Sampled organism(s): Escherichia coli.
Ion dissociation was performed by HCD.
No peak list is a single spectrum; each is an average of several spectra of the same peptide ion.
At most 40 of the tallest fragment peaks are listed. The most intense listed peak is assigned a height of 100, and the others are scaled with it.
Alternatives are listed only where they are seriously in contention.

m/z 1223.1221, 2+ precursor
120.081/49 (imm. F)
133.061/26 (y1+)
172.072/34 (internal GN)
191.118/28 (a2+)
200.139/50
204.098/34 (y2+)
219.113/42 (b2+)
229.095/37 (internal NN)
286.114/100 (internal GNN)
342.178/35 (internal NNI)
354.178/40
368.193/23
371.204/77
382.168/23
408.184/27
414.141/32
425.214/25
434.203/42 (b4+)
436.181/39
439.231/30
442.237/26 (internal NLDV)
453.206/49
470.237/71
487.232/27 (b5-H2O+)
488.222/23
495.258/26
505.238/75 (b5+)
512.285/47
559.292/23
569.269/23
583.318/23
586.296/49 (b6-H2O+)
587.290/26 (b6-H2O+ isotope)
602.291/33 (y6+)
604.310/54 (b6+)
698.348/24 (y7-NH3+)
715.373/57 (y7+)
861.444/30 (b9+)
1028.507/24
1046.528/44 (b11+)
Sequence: AFSQAVSGLNAAATNLDVIGNNIAN
Confidence: probable, 90%
Formula: C104H169N31O37
Calculated monoisotopic mass: 2444.2296 Da
Matched intensity: 56%
Bond coverage: 10 of 24
Source protein: Flagellar hook protein FlgE (flgE, P75937)
Residues the ladder does not order: A1-F2, S3-Q4, S7-L9, N10-A11, A12-V18, G20-I23